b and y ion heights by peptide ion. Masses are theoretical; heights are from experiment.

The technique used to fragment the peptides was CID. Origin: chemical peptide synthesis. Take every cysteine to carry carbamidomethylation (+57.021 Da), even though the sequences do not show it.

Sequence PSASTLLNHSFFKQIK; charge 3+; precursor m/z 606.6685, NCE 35
185.092:69 "b2"
194.631:4 "y3^2"
256.129:41 "b3"
260.197:36 "y2"
332.213:24 "y5^2"
343.161:133 "b4"
388.255:44 "y3"
444.209:26 "b5"
449.263:40 "y7^2"
461.243:168 "b9^2"
504.759:118 "b10^2"
516.350:109 "y4"
557.293:127 "b6"
574.814:334 "y9^2"
578.293:654 "b11^2"
631.356:115 "y10^2"
651.828:12 "b12^2"
663.419:79 "y5"
670.377:67 "b7"
687.898:138 "y11^2"
715.875:84 "b13^2"
738.422:206 "y12^2"
779.904:96 "b14^2"
781.938:427 "y13^2"
810.487:178 "y6"
817.457:938 "y14^2"
836.446:166 "b15^2"
860.973:999 "y15^2"
897.519:68 "y7"
921.479:12 "b9"
1008.511:3 "b10"
1034.578:14 "y8"
1148.621:11 "y9"
1155.579:13 "b11"
1261.705:7 "y10"
1302.648:14 "b12"
1430.743:2 "b13"

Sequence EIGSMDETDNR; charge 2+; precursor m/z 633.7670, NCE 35
243.134:61 "b2"
289.162:267 "y2"
300.155:10 "b3"
387.187:41 "b4"
404.189:199 "y3"
440.677:42 "y7^2"
484.193:80 "y8^2"
505.237:498 "y4"
512.704:395 "y9^2"
518.228:50 "b5"
569.246:39 "y10^2"
749.306:999 "y6"
762.297:32 "b7"
863.345:58 "b8"
880.346:449 "y7"
967.379:75 "y8"
978.372:92 "b9"
1024.400:481 "y9"
1092.415:8 "b10"
1137.484:3 "y10"

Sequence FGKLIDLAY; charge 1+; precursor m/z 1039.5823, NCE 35
333.192:63 "b3"
366.202:9 "y3"
446.276:235 "b4"
481.229:45 "y4"
559.360:477 "b5"
594.313:16 "y5"
674.387:521 "b6"
707.397:31 "y6"
787.471:730 "b7"
835.492:61 "y7"
858.508:999 "b8"
892.514:11 "y8"

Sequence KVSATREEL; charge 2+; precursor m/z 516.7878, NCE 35
228.171:65 "b2"
244.147:2 "b5^2"
261.145:3 "y2"
315.203:13 "b3"
322.198:2 "b6^2"
324.172:1 "y5^2"
386.240:13 "b4"
386.719:32 "b7^2"
390.187:3 "y3"
403.206:3 "y7^2"
451.241:234 "b8^2"
487.287:8 "b5"
546.288:25 "y4"
643.389:16 "b6"
647.336:81 "y5"
718.373:91 "y6"
772.431:17 "b7"
805.405:999 "y7"
901.474:6 "b8"
904.473:458 "y8"

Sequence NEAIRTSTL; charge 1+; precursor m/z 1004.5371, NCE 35
315.130:68 "b3"
421.229:6 "y4"
428.214:47 "b4"
577.330:53 "y5"
584.315:250 "b5"
685.363:63 "b6"
690.414:42 "y6"
761.452:999 "y7"
772.395:62 "b7"
873.442:236 "b8"
890.494:55 "y8"

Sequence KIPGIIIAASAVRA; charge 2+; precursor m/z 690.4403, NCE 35
242.186:52 "b2"
246.156:19 "y2"
323.188:2 "y7^2"
339.239:7 "b3"
345.224:26 "y3"
368.260:5 "b7^2"
396.261:24 "b4"
416.262:48 "y4"
436.272:4 "y9^2"
439.297:6 "b9^2"
503.294:118 "y5"
509.345:40 "b5"
518.332:4 "b11^2"
521.324:7 "y11^2"
567.866:29 "b12^2"
569.851:999 "y12^2"
574.331:174 "y6"
622.429:38 "b6"
626.393:347 "y13^2"
645.368:799 "y7"
735.513:30 "b7"
758.452:230 "y8"
806.550:38 "b8"
871.536:238 "y9"
877.587:52 "b9"
964.619:15 "b10"
984.620:24 "y10"
1035.656:15 "b11"
1041.641:41 "y11"
1134.724:13 "b12"
1138.694:921 "y12"
1251.778:44 "y13"

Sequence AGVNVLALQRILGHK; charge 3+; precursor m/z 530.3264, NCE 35
171.100:1 "y3^2"
227.642:3 "y4^2"
228.134:54 "b3"
284.172:4 "y2"
284.184:4 "y5^2"
341.193:18 "y3"
342.177:64 "b4"
362.235:15 "y6^2"
426.264:56 "y7^2"
441.246:137 "b5"
454.277:45 "y4"
482.806:102 "y8^2"
511.809:211 "b10^2"
518.325:195 "y9^2"
554.330:49 "b6"
567.361:38 "y5"
568.351:26 "b11^2"
574.867:783 "y10^2"
624.401:260 "y11^2"
624.893:322 "b12^2"
625.367:322 "b7"
653.404:7 "b13^2"
681.422:999 "y12^2"
721.933:35 "b14^2"
723.462:12 "y6"
730.957:304 "y13^2"
738.451:11 "b8"
759.467:290 "y14^2"
851.521:2 "y7"
866.509:4 "b9"
964.605:1 "y8"
1022.611:3 "b10"
1035.642:1 "y9"
1135.695:1 "b11"
1248.779:1 "b12"
1305.800:1 "b13"

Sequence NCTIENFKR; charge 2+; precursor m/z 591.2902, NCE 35
175.119:64 "y1"
275.081:320 "b2"
303.214:38 "y2"
347.188:13 "y5^2"
376.129:65 "b3"
403.730:20 "y6^2"
450.282:67 "y3"
454.253:61 "y7^2"
489.213:31 "b4"
504.234:12 "b8^2"
534.269:324 "y8^2"
564.325:254 "y4"
618.255:34 "b5"
693.368:476 "y5"
732.298:16 "b6"
806.452:427 "y6"
879.367:31 "b7"
907.500:999 "y7"
1007.461:35 "b8"
1067.530:21 "y8"